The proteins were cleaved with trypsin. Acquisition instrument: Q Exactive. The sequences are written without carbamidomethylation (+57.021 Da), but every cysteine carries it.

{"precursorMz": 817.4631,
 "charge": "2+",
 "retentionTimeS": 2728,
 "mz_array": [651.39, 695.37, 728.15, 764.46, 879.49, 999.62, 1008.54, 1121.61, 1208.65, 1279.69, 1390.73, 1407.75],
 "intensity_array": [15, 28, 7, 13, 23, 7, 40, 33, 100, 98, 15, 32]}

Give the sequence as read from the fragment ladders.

Precursor (2+) at m/z 817.4631: neutral mass 1632.912 Da.

y-ion ladder, read starting at the C-terminus, from H2O plus a proton (19.018):
y(n) 651.39: +632.37 = a stretch of undetermined residues
y(n) 764.46: +113.07 = L/I
y(n) 879.49: +115.03 = D
y(n) 1008.54: +129.05 = E
y(n) 1121.61: +113.07 = L/I
y(n) 1208.65: +87.04 = S
y(n) 1279.69: +71.04 = A
y(n) 1407.75: +128.06 = Q
Step from the final y ion to the whole peptide (MH+): 226.17 = a gap consistent with L/I + L/I

Result: (226.17 Da)QASLEDL(632.37 Da), incomplete where a mass is shown. Mass does not tell L from I, so L stands for either.

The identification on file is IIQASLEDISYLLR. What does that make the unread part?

Gap 226.17 -> II (226.168)
Gap 632.37 -> SYLLR (632.365)
Its calculated mass is 1632.909 Da, and the precursor gives 1632.912.

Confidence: 99%
Assignments:
| m/z | ion |
|---|---|
| 651.39 | y(5) |
| 695.37 | y(12)-18(2+) |
| 764.46 | y(6) |
| 879.49 | y(7) |
| 1008.54 | y(8) |
| 1121.61 | y(9) |
| 1208.65 | y(10) |
| 1279.69 | y(11) |
| 1390.73 | y(12)-17 |
| 1407.75 | y(12) |